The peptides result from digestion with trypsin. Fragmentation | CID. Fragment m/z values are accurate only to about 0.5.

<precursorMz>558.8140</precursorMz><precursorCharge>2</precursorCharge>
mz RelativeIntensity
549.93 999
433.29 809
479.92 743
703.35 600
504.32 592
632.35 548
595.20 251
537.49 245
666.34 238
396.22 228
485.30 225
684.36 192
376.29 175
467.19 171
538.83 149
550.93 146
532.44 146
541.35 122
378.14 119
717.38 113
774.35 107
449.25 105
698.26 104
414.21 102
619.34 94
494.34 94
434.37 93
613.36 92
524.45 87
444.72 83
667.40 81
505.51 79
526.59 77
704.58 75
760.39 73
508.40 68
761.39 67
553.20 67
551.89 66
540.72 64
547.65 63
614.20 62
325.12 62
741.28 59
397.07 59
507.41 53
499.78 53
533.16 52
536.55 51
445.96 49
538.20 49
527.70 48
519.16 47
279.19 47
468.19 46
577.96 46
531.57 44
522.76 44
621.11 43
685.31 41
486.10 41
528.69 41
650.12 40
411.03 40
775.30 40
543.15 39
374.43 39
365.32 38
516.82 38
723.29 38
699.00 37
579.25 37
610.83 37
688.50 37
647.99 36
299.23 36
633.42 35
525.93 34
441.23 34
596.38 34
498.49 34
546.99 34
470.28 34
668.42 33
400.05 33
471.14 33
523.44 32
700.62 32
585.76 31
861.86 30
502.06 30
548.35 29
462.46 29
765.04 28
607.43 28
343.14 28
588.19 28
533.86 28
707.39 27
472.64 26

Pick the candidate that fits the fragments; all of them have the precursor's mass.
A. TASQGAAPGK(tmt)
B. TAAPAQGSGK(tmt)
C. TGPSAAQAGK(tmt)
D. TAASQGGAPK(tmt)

The peptide is TGPSAAQAGK(tmt) (C).

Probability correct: 0.99
Peak labels: 549.93 [prec-18^2] | 433.29 [y2] | 479.92 [y8^2] | 703.35 [y5] | 504.32 [y3] | 632.35 [y4] | 595.20 [b7-18] | 666.34 [b8-18] | 396.22 [b5-18] | 485.30 [b6] | 684.36 [b8] | 376.29 [y1] | 467.19 [b6-18] | 774.35 [y6] | 414.21 [b5] | 434.37 [y2+i] | 613.36 [b7] | 667.40 [b8-18+i] | 505.51 [y3+i] | 325.12 [b4-18] | 741.28 [b9] | 397.07 [b5-18+i] | 468.19 [b6-18+i] | 685.31 [b8+i] | 486.10 [b6+i] | 775.30 [y6+i] | 723.29 [b9-18] | 633.42 [y4+i] | 596.38 [b7-18+i] | 343.14 [b4]